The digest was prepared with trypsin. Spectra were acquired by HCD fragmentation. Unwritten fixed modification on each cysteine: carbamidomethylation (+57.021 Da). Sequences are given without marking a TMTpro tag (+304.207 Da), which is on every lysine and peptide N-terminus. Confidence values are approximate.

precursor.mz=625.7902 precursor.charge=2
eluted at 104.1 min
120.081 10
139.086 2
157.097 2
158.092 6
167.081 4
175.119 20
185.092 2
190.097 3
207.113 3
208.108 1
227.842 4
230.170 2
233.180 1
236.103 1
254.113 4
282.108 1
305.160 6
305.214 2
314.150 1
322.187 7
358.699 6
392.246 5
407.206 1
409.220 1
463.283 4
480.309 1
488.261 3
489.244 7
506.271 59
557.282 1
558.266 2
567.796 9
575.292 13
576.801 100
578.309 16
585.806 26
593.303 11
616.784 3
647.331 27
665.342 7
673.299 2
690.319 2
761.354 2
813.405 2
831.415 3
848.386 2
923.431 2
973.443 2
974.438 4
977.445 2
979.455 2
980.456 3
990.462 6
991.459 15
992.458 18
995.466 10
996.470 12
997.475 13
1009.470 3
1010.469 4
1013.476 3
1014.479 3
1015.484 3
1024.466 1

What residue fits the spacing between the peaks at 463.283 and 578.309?
The observed gap, 115.026, agrees with the residue mass of aspartate (D), 115.027.

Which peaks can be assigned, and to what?
576.801 prec-H3PO4++
506.271 y4
647.331 b4-H3PO4
175.119 y1
578.309 b3
575.292 y5-H3PO4
120.081 imm(F)
322.187 y2
489.244 y4-NH3
158.092 y1-NH3
305.160 y2-NH3
392.246 b1
167.081 int(PS-H2O)
463.283 b2
488.261 y4-H2O
831.415 b6-H3PO4
616.784 prec-H2O++
185.092 int(PS)
690.319 y6-H3PO4
305.214 cleaved tag
761.354 y7-H3PO4
157.097 int(PS-CO)
409.220 y3

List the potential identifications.
  SADS(+79.97)PSFR | secure, 99%

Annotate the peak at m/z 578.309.
For m/z 578.309, the assignment is b3: the first 3 residues (SAD), charge 1+.

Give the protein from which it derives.
Mitogen-activated protein kinase kinase kinase 3 (MAP3K3, Q99759), residues 234 to 241.

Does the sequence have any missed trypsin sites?
No.